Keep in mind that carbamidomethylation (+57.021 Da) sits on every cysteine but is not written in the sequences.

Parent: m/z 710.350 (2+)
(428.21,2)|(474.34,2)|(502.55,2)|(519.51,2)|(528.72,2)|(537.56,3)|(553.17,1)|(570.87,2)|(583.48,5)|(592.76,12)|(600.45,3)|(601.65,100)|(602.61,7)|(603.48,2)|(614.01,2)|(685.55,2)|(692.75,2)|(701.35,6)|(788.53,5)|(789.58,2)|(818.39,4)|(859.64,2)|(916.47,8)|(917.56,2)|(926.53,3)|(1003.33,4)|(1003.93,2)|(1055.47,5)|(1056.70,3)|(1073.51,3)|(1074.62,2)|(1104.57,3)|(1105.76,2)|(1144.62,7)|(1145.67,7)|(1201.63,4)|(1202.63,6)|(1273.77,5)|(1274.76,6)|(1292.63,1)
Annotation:
y_7	788.53
y_9 +GA	916.47
y_10++ +S	502.55
y_11 +T	1104.57
y_12 +P	1201.63
y_12++	601.65
b_9	818.39
b_11 +RV	1073.51
b_12 +A	1144.62
b_13 +E	1273.77
b_11-H2O	1055.47
y_12-H2O++ or y_12-NH3++	592.76
precursor-H2O++	701.35
y_7 M+1	789.58
y_9 M+1	917.56
b_11 M+1	1074.62
y_11 M+1	1105.76
Match: SMPTSGAADRVAEK
Confidence: very high
Molecular formula: C57H98N18O22S
Bonds covered: 9 of 13
Precursor neutral mass: 1418.685 Da

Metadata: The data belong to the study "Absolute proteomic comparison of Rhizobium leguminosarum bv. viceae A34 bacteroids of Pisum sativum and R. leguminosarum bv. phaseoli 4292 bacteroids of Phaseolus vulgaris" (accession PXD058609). Bacteroids purified from nodules, proteins acetone-precipitated, reduced, alkylated, digested with trypsin/Lys-C, spiked with Hi3 Phos B standard; nanoACQUITY UPLC 100 min gradient, LTQ-Orbitrap. Recorded for this sample: material: root nodule bacteroids. Enzyme used for proteolysis: trypsin. Spectra were recorded on LTQ Orbitrap using CID fragmentation. Expect fragment mass errors of up to 0.5 m/z.